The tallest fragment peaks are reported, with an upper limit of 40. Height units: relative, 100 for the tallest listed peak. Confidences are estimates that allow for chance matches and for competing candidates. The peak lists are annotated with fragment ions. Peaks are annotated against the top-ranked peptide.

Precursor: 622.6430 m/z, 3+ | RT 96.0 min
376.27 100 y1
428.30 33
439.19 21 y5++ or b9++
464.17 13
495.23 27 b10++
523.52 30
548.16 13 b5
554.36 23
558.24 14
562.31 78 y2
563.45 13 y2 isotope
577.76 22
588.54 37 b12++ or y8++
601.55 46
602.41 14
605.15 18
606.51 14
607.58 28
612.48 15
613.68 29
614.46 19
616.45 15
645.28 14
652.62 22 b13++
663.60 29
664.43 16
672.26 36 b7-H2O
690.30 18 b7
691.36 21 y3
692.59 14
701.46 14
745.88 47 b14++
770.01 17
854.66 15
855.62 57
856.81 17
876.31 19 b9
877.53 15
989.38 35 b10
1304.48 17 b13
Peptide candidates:
* M(+15.99)ATEVAADALGEEWK(+229.16) (confidence 0.99)
Chemical formula: C78[13C]4H129N18[15N]O28S; Calculated mass: 1864.9080 Da; Bond coverage: 7 of 14; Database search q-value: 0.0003; Organism: Homo sapiens; Precursor neutral mass: 1864.907 Da; Residues whose order the peaks leave open: M1-V5, D8-A9, G11-E12

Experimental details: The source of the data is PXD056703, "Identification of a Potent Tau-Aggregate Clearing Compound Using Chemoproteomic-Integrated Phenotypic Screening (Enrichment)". Sample species: Homo sapiens. Conditions of this sample: strain: SH-SY5Y; material: cell lysate; extract: streptavidin enrichment of probe-labelled proteins. The enzyme used for digestion was trypsin. The mass spectrometer used was Orbitrap Fusion Lumos, with CID as the fragmentation method. Low-resolution MS/MS; allow 0.5 m/z on fragment masses.